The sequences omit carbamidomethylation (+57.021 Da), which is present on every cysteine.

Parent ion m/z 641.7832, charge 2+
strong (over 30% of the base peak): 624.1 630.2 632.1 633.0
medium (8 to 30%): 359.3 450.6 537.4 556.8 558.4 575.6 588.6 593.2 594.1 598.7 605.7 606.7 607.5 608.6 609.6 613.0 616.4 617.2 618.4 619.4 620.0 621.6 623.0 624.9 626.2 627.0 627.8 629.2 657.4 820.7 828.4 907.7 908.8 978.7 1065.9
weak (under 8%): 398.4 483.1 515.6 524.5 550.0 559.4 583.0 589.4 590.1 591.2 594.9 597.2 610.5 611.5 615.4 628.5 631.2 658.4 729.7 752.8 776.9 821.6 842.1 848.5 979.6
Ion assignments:
| m/z | ion |
|---|---|
| 398.4 | y4 |
| 558.4 | y5 |
| 657.4 | y6 |
| 820.7 | y7 |
| 907.7 | y8 |
| 978.7 | y9 |
| 1065.9 | y10 |
| 633.0 | precursor-18(2+) |
| 658.4 | y6 13C |
| 821.6 | y7 13C |
| 908.8 | y8 13C |
| 979.6 | y9 13C |
First choice: CGSASYVCPGPK (0.99)
Calculated monoisotopic mass: 1281.5482 Da
Precursor error: +2.8 ppm
Intensity explained: 26%
Bonds covered: 7 of 11
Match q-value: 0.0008
Protein match: Bowman-Birk serine protease inhibitors family domain-containing protein (SELMODRAFT_438274, D8QVL2)
Protein positions: 181-192
Organism: Selaginella moellendorffii
Neutral mass: 1281.552 Da
Residues whose order the peaks leave open: C1-G2, P9-K12

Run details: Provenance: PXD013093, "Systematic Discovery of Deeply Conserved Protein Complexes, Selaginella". Organism: Selaginella moellendorffii. Experimental condition: run type: fraction series; material: green tissue; extract: native protein extract, size exclusion chromatography; fraction: SEC fraction 30. Proteins were proteolysed with trypsin. The measurements were made on Orbitrap Fusion Lumos. Low-resolution MS/MS; allow 0.5 m/z on fragment masses.